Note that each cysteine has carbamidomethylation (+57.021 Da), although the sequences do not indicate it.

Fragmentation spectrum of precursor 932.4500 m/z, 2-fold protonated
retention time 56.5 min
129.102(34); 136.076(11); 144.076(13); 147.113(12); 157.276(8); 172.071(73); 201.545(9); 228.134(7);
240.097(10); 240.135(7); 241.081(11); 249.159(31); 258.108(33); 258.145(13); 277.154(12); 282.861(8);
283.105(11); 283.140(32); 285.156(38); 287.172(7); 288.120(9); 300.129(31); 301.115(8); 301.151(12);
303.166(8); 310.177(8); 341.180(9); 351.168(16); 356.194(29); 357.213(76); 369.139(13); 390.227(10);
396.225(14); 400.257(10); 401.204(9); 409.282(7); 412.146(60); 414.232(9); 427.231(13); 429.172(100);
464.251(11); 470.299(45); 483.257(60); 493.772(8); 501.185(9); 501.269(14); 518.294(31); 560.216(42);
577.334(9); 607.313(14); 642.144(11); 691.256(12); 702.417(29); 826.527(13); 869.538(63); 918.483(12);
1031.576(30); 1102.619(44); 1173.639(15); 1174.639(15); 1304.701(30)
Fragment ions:
129.102	y1-H2O
144.076	a1
147.113	y1
172.071	b1
240.097	int(QE-H2O)
258.108	int(QE)
283.105	b2-NH3
288.120	int(TDA)
300.129	b2
357.213	int(AALT)
401.204	int(ALTD)
412.146	b3-NH3
429.172	b3
501.269	y4-NH3
518.294	y4
560.216	b4
691.256	b5
702.417	y6
918.483	y8
1031.576	y9
1102.619	y10
1173.639	y11
1174.639	y11 isotope
1304.701	y12
Proposed peptide: [+43.0058]-QQEMMAALTDAIQDKK
Posterior probability: 99%
Not ruled out: none
Molecular formula: C76H130N22O28S2
Theoretical neutral mass: 1862.8866 Da
Precursor mass error: -0.6 ppm
Intensity explained: 55%
Protein match: Stalled ribosome sensor GCN1 (GCN1, Q92616)
Organism: Homo sapiens
Precursor neutral mass: 1862.885 Da
Order not shown by the fragments: T9-D10, A11-I12, Q13-K15

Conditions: Source organism: Homo sapiens. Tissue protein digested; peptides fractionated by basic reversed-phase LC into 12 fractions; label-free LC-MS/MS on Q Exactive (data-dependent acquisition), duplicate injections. Sample details: material: lung tissue; clinical group: lung squamous cell carcinoma tumor; method: label-free LC-MS/MS, Q Exactive, basic reversed-phase fractionation; fraction: bRPLC fraction 12. Digestion of the proteins employed trypsin. Fragmentation by HCD.